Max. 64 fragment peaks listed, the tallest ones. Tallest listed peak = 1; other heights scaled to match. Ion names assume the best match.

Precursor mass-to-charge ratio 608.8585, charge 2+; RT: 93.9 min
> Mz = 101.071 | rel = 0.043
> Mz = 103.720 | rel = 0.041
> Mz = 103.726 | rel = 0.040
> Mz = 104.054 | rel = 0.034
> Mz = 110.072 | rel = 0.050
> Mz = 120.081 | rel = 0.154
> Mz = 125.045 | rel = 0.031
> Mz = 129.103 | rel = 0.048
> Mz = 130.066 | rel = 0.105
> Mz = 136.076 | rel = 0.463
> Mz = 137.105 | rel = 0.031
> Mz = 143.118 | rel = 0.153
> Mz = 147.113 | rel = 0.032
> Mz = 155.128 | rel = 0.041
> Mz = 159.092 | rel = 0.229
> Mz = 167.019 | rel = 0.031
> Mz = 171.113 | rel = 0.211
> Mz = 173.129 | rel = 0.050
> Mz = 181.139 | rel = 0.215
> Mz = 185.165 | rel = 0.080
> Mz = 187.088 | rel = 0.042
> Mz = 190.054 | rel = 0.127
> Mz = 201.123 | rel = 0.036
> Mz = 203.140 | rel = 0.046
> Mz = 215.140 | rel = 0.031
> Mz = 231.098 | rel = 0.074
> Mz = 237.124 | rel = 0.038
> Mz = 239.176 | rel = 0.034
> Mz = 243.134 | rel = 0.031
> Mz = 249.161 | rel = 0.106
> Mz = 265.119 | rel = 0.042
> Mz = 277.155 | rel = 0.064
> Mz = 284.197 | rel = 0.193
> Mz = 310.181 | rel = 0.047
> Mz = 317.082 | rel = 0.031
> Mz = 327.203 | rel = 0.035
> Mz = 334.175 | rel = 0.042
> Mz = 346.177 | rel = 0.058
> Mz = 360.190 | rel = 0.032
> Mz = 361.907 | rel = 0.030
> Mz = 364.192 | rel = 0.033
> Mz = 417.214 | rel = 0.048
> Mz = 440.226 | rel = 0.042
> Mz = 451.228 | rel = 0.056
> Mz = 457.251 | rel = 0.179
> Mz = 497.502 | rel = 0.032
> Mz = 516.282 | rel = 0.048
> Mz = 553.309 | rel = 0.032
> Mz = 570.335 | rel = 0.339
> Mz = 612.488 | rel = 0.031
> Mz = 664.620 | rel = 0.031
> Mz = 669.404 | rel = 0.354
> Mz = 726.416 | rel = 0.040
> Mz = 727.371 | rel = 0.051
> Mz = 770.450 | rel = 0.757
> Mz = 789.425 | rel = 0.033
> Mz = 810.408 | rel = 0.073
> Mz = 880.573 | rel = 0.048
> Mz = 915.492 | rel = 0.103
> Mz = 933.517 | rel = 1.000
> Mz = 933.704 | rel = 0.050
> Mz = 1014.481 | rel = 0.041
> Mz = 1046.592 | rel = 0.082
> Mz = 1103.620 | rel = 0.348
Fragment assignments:
181.14: y1
310.18: y2
457.25: y3
570.34: y4
669.40: y5
770.45: y6
933.52: y7
1046.59: y8
1103.62: y9
171.11: b2
284.20: b3
440.23: y3-NH3
553.31: y4-NH3
143.12: a2
173.13: int(TV-CO)
201.12: int(TV)
237.12: int(YT-CO)
249.16: int(IY-CO)
265.12: int(YT)
277.16: int(IY)
334.18: int(GIY)
120.08: F immonium
136.08: Y immonium
Putative peptide: LGIYTVLFER(+6.02)
Probability: 99%
Elemental formula: C52[13C]6H91N13O15 | Precursor mass error: +5.4 ppm | Share of listed intensity explained: 70% | Cleavages seen: 9 of 9 | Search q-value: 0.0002 | Source protein: Mitochondrial 2-oxoglutarate/malate carrier protein (SLC25A11, Q02978) | Residues: 99-108 | Protein's organism: Homo sapiens | Precursor neutral mass: 1215.702 Da | Order not shown by the fragments: none

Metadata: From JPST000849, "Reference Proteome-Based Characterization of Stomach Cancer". Material from Homo sapiens was analysed. Experimental condition: strain: SNU-1; material: cells; health: stomach cancer; fraction: fraction 7. Protein cleavage by trypsin. MS/MS on Q Exactive, fragmentation by HCD.